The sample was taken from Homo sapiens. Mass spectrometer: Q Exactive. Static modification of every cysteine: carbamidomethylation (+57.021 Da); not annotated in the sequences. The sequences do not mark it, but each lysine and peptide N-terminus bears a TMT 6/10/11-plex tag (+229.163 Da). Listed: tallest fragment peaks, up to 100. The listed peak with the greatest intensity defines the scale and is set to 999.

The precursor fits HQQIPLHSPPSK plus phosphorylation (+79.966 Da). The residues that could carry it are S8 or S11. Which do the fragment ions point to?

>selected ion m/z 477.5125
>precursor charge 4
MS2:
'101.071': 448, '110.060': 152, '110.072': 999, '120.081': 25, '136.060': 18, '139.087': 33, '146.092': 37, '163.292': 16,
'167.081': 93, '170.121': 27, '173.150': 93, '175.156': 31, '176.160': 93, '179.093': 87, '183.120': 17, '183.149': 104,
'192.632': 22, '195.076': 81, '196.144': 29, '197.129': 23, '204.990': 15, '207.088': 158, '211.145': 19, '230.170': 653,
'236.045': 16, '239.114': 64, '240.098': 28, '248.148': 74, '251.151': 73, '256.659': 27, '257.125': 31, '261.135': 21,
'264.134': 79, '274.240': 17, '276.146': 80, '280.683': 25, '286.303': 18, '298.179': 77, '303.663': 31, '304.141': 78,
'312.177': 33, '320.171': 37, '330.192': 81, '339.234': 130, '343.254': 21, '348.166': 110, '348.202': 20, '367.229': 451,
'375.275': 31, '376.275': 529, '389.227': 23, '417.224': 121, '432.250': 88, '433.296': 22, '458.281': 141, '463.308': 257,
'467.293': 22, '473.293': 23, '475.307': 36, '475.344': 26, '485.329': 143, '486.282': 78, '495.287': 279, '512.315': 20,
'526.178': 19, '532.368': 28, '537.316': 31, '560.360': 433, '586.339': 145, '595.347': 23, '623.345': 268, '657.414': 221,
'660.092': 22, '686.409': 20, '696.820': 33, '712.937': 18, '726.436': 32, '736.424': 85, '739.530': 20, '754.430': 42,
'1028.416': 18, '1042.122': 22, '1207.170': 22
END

The assignment to S8 agrees with y2 at 463.308, y3 at 560.360 and y4 at 657.414, while the assignment to S11 does not. The peptide is HQQIPLHS(ph)PPSK, with the modification on S8.

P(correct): 99%
Labelled peaks:
376.28 y1
463.31 y2
560.36 y3
280.68 y3++
657.41 y4
367.23 b1
495.29 b2
248.15 b2++
623.35 b3
312.18 b3++
736.42 b4
726.44 y5-H3PO4
432.25 y6-H3PO4++
537.32 y8-H3PO4++
303.66 b3-NH3++
339.23 a1
467.29 a2
595.35 a3
183.15 internal IP-CO
211.15 internal IP
251.15 internal LH
257.13 internal QQ
348.20 internal PLH
101.07 immonium Q
110.07 immonium H
230.17 intact tag